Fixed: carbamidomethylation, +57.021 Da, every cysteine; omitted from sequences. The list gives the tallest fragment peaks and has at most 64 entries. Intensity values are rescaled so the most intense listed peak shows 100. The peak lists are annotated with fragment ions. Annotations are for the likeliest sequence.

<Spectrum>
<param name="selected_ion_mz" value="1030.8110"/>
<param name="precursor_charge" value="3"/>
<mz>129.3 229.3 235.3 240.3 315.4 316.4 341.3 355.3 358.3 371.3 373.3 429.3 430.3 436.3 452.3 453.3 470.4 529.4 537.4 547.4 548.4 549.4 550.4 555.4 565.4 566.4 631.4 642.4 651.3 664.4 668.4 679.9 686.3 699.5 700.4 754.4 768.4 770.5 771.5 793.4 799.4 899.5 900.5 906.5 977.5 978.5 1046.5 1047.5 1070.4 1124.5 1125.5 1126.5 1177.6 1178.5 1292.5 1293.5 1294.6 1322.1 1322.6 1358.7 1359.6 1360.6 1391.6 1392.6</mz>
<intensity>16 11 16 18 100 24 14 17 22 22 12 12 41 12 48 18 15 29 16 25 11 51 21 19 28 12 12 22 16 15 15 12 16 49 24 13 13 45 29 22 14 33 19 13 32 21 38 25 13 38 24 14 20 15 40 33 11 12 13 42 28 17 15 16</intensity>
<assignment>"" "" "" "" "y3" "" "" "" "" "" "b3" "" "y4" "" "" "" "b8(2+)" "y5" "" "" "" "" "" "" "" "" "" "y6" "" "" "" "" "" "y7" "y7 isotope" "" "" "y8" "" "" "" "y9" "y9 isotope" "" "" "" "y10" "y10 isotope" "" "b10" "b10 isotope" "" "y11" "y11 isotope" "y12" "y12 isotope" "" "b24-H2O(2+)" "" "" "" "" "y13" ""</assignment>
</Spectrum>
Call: EKDFNTGFNAANNEFVDMFEAGIVDPAK (0.99)
Modifications: none
Formula: C137H200N34O46S
Explained intensity: 44%
Bonds covered: 14 of 27
Source protein: Chaperonin GroEL 2 (groEL2, Q10WQ4)
Protein positions: 471-498
Taxon: Trichodesmium erythraeum
Order not fixed by the main ion series: E1-D3, F4-F8, N9-A10, A11-F15, P26-K28

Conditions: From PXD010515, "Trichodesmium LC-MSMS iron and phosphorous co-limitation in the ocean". Species sampled: Trichodesmium erythraeum IMS101. Peptides were generated by digestion with trypsin. Run on Orbitrap Fusion. Fragment m/z values are accurate only to about 0.5.